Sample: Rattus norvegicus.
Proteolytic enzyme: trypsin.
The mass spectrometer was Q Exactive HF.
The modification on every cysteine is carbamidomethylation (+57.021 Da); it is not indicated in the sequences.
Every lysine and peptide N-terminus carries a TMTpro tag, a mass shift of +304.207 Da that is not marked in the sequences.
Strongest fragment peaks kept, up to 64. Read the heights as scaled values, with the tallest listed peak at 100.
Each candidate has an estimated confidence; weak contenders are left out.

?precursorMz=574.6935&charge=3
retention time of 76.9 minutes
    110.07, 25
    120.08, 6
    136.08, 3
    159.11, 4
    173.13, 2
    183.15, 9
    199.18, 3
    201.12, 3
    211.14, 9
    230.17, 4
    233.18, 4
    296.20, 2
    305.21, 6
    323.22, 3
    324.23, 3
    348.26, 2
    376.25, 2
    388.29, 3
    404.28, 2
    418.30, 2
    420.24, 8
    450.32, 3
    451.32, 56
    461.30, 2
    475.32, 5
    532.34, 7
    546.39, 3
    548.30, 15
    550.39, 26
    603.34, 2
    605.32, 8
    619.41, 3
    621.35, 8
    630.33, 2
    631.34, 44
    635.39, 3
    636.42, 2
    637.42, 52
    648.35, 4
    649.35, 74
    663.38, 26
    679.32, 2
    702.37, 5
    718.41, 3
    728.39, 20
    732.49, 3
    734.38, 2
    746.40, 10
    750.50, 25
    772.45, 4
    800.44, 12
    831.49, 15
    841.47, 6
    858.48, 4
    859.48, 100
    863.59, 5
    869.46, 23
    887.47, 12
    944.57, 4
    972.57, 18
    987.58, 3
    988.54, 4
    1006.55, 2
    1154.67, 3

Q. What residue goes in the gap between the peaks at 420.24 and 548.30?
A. The distance between the peaks is 128.06, which fits the residue mass of glutamine (Q), 128.06.

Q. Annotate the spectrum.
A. b5 (859.48) | b3 (649.35) | y1 (451.32) | y3 (637.42) | b3-H2O (631.34) | y2 (550.39) | y4 (750.50) | b4-H2O (728.39) | b6 (972.57) | a5 (831.49) | b2 (548.30) | b4 (746.40) | internal-PL-CO (183.15) | internal-PL (211.14) | b1 (420.24) | a3 (621.35) | intact tag (305.21) | b5-H2O (841.47) | y5 (863.59) | a6 (944.57) | internal-PLI (324.23) | a4 (718.41) | y4-H2O (732.49) | b8-H2O (1154.67) | internal-LS (201.12) | y3-H2O (619.41) | internal-LS-CO (173.13)

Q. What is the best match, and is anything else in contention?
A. DQTPLILSVK - 0.99

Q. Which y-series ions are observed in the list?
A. y1, y2, y3, y4 and y5.

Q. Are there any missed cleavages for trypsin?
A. No missed sites.

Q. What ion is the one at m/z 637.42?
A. m/z: 637.42 | Ion: y3 | Description: the last 3 residues (SVK), charge 1+

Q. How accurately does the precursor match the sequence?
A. Compared with the calculated m/z (574.6934), the error amounts to +0.1 ppm.